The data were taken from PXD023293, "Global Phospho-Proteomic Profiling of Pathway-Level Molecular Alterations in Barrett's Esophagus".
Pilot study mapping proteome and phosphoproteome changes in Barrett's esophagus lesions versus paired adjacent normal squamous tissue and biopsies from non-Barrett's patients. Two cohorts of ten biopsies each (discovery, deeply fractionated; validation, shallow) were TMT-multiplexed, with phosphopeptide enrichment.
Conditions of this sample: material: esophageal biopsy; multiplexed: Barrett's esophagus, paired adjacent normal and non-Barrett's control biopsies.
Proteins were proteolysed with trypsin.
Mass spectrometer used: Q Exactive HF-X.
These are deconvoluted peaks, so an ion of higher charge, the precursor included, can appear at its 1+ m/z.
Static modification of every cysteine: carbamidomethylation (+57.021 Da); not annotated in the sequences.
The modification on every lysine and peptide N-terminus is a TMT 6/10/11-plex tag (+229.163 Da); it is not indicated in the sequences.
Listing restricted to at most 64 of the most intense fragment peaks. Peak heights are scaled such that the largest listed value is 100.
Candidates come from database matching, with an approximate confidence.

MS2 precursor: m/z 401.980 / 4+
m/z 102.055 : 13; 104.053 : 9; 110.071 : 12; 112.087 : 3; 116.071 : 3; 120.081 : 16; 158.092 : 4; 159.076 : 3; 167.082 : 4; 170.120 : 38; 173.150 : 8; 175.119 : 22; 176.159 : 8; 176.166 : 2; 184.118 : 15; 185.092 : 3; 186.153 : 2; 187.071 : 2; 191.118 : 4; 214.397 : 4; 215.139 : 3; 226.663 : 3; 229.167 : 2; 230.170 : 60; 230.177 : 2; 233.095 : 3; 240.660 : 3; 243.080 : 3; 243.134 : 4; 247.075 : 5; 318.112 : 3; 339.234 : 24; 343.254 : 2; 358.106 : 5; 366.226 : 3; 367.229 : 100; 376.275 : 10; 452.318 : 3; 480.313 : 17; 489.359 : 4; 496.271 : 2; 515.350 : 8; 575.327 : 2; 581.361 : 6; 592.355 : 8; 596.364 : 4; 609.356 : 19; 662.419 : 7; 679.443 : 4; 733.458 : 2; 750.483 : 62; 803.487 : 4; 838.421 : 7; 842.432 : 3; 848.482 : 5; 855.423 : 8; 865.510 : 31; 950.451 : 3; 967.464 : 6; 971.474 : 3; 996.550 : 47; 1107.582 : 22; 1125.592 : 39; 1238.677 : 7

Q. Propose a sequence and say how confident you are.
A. HLEMDAFKR - 0.99

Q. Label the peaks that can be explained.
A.
imm(E): 102.055
imm(M): 104.053
imm(H): 110.071
imm(R-NH3): 112.087
imm(F): 120.081
y1-NH3: 158.092
internal DA-CO: 159.076
y1: 175.119
b1 2+: 184.118
internal DA: 187.071
internal LE-CO: 215.139
intact tag: 230.170
b2 2+: 240.660
internal LE: 243.134
internal MD: 247.075
internal MDA: 318.112
a1: 339.234
b1: 367.229
a2: 452.318
b2: 480.313
y2-NH3: 515.350
a3: 581.361
b3: 609.356
y3-NH3: 662.419
y3: 679.443
y4-NH3: 733.458
y4: 750.483
y5-NH3: 848.482
b5: 855.423
y5: 865.510
y6: 996.550
y7-H2O: 1107.582
y7: 1125.592
y8: 1238.677

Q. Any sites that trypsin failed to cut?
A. The sequence shows 1: after K8.

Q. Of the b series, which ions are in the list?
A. b1, b2, b3 and b5.

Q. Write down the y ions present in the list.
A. y1, y3, y4, y5, y6, y7 and y8.